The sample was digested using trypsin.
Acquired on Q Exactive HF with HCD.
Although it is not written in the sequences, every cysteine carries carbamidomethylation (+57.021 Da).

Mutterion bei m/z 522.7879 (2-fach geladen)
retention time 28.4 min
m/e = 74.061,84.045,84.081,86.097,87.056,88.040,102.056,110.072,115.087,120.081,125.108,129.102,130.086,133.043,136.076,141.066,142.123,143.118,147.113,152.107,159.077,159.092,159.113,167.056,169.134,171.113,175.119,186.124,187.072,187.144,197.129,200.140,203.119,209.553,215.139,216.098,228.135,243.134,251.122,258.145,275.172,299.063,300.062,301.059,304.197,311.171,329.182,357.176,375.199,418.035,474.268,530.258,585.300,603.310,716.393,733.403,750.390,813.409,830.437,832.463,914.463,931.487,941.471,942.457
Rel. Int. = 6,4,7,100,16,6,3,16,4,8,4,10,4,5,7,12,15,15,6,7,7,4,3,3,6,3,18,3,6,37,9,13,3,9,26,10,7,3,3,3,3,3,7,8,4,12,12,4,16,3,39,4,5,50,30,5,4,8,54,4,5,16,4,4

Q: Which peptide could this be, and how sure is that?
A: LTNLEVAER, 0.99

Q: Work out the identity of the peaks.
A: y1 175.119, y3 375.199, y4 474.268, y5 603.310, y6 716.393, y7 830.437, y8 931.487, b2 215.139, b3 329.182, y5-H2O 585.300, y7-NH3 813.409, y8-NH3 914.463, b2-H2O 197.129, b3-H2O 311.171, a2 187.144, int. VA-CO 143.118, int. VA 171.113, int. NL-CO 200.140, int. TN 216.098, int. NL 228.135, int. LE 243.134, int. NLE 357.176, imm. T 74.061, imm. E-H2O 84.045, imm. L/I 86.097, imm. N 87.056, imm. E 102.056

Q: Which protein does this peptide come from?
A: Lrp/AsnC family transcriptional regulator (H16_A3530, Q0K5Y2), residues 23 to 31.

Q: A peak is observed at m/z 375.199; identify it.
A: Assignment for m/z 375.199: y3, i.e. the last 3 residues (AER), charge 1+.